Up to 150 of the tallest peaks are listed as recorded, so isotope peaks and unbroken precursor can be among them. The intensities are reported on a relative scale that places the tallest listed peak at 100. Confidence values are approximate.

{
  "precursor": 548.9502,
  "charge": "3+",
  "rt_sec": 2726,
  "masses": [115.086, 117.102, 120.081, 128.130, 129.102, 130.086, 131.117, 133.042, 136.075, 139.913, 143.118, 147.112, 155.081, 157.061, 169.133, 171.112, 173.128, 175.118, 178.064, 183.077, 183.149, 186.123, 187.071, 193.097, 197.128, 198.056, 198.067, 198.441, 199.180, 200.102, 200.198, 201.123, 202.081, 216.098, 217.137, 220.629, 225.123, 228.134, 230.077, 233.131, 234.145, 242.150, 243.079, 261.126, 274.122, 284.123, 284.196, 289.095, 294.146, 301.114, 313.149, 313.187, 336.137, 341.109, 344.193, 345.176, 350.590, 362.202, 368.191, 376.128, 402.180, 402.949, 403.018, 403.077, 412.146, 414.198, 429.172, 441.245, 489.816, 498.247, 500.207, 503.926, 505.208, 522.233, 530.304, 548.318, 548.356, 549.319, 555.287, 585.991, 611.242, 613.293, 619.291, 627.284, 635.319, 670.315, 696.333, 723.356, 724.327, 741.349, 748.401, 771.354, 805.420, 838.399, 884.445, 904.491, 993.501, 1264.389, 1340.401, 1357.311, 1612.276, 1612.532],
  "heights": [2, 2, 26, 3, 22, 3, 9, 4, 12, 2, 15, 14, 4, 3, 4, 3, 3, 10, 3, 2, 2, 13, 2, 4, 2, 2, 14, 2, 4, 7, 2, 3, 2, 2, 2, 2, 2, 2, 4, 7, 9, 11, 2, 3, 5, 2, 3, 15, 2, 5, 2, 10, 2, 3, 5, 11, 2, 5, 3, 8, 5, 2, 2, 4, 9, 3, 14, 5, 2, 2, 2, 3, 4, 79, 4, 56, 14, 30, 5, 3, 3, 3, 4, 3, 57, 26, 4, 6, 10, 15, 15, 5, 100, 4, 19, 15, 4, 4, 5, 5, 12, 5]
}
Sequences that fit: {"LQAQNDAVGLIC[Carbamidomethyl]QSK": "99%"}
Formula: C68H117N21O24S
Monoisotopic mass: 1643.8301 Da
Precursor error: -0.8 ppm
Share of listed intensity explained: 58%
Bonds covered: 13 of 14
Protein match: 26S proteasome non-ATPase regulatory subunit 4 (O17453)
Species: Schistosoma mansoni
Stretches of unproven order: L1-Q2
Peak assignments: 805.420 = y7, 522.233 = y4, 635.319 = y5, 670.315 = b6, 129.102 = y1-H2O, 904.491 = y8, 143.118 = internal-AV-CO, 748.401 = y6, 289.095 = internal-C[Carbamidomethyl]Q, 741.349 = b7, 147.112 = y1, 429.172 = internal-AQND, 242.150 = b2, 345.176 = y3-NH3, 724.327 = b7-NH3, 313.187 = b3, 234.145 = y2, 376.128 = internal-C[Carbamidomethyl]QS, 200.102 = internal-QA, 402.180 = internal-IC[Carbamidomethyl]Q, 344.193 = y3-H2O, 441.245 = b4, 274.122 = internal-IC[Carbamidomethyl], 301.114 = internal-NDA, 362.202 = y3, 555.287 = b5, 993.501 = b10-NH3, 230.077 = internal-ND, 133.042 = imm C(cam), 505.208 = y4-NH3, 171.112 = internal-AV, 130.086 = y1-NH3, 284.196 = internal-GLI, 216.098 = internal-QS, 225.123 = b2-NH3, 228.134 = internal-AVG, 187.071 = internal-DA, 202.081 = internal-ND-CO

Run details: The sample was prepared from Schistosoma mansoni. Sample conditions: material: esophageal fragment of adult worm; time: adult, 45 days after mouse infection. The protease used was trypsin. The instrument used was Q Exactive HF.